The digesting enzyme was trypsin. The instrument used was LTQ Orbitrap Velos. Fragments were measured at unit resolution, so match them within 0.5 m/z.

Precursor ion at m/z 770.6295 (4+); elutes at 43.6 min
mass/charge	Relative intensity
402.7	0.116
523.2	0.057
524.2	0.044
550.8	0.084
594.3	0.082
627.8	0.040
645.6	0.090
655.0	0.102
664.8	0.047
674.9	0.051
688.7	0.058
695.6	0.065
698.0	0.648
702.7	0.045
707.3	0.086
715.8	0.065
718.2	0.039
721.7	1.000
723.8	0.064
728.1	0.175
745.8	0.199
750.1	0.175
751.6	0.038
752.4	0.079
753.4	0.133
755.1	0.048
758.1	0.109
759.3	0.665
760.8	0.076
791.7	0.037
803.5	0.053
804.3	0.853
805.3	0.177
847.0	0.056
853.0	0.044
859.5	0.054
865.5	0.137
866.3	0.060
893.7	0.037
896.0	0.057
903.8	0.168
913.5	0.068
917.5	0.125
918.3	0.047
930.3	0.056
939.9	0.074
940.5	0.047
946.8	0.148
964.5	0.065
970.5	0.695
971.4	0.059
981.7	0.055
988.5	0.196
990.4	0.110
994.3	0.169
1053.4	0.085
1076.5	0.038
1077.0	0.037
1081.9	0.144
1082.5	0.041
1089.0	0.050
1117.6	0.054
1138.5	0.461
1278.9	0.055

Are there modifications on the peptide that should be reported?
None to report.

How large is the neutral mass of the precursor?
3078.489 Da, found by subtracting 1.00728 from the m/z and multiplying the difference by 4.

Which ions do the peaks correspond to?
y4 (523.2); y5 (594.3); y6 (707.3); y7 (804.3); y7^2 (402.7); y8 (917.5); y9 (988.5); y10 (1117.6); y11^2 (627.8); y17^2 (939.9); y18^2 (990.4); y20^2 (1076.5); y23^3 (865.5); y24^3 (903.8); y25^3 (946.8); y27^3 (994.3); b10^2 (550.8); b12^2 (674.9); b17^2 (913.5); b19^3 (698.0); b20^2 (1081.9); b20^3 (721.7); b21^2 (1138.5); b21^3 (759.3); b24^2 (1278.9); y26^3 or y9-H2O (970.5); y7+i (805.3); y8+i (918.3)

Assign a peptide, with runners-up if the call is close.
VAAEDWKKGDTFSCMVGHEALPLAFTQK
Estimated confidence: confident, 99%